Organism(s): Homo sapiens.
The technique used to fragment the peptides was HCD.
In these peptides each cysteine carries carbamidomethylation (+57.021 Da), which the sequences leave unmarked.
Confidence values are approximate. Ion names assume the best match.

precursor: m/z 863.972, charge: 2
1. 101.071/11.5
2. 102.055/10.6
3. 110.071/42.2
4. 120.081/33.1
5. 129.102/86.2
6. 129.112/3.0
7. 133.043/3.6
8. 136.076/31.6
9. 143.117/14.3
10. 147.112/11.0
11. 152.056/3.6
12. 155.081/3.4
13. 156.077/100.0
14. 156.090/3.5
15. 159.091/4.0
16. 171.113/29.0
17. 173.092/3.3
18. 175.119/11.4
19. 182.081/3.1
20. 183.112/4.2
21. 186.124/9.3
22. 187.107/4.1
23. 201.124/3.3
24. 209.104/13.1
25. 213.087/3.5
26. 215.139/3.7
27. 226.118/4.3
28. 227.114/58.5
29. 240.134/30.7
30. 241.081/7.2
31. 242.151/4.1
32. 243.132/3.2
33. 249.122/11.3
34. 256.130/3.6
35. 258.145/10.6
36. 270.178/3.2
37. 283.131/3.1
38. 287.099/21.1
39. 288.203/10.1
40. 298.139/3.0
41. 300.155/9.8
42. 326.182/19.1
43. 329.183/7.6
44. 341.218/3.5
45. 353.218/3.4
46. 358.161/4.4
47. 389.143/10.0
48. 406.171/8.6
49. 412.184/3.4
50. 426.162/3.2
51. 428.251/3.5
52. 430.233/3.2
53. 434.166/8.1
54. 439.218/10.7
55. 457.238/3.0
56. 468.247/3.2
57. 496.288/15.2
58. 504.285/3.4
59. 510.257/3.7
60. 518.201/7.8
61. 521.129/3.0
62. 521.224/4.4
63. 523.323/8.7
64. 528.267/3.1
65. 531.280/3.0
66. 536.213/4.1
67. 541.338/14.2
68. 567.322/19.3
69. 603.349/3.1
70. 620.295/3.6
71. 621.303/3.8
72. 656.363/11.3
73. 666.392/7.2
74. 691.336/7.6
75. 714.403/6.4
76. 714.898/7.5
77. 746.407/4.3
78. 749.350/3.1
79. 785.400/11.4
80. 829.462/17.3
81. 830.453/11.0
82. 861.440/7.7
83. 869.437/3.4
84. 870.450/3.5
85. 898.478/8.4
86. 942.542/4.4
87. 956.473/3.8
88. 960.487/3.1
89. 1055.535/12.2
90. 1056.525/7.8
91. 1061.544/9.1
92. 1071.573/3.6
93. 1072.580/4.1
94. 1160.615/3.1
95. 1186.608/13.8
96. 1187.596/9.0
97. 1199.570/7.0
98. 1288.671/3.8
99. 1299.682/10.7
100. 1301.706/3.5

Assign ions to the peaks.
156.077: y1 | 227.114: y2 | 326.182: y3 | 496.288: y5 | 567.322: y6 | 666.392: y7 | 829.462: y8 | 942.542: y9 | 1071.573: y10 | 1186.608: y11 | 1299.682: y12 | 714.403: y13 2+ | 171.113: b2 | 300.155: b3 | 428.251: b4 | 541.338: b5 | 656.363: b6 | 785.400: b7 | 898.478: b8 | 1061.544: b9 | 531.280: b9 2+ | 1160.615: b10 | 1288.671: b12 | 209.104: y2-H2O | 523.323: b5-H2O | 143.117: a2 | 215.139: internal EI-CO | 240.134: internal EK-H2O | 242.151: internal AGL | 243.132: internal EI | 258.145: internal EK | 329.183: internal AEK | 341.218: internal VAGL | 358.161: internal LDE | 521.224: internal DEIY | 102.055: imm(E) | 110.071: imm(H) | 136.076: imm(Y) | 714.898: y13 2+ isotope | 1072.580: y10 isotope

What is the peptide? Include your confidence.
1) VAEKLDEIYVAGLVAH (99%)

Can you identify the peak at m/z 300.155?
That's b3 at m/z 300.155, in other words the first 3 residues (VAE), charge 1+.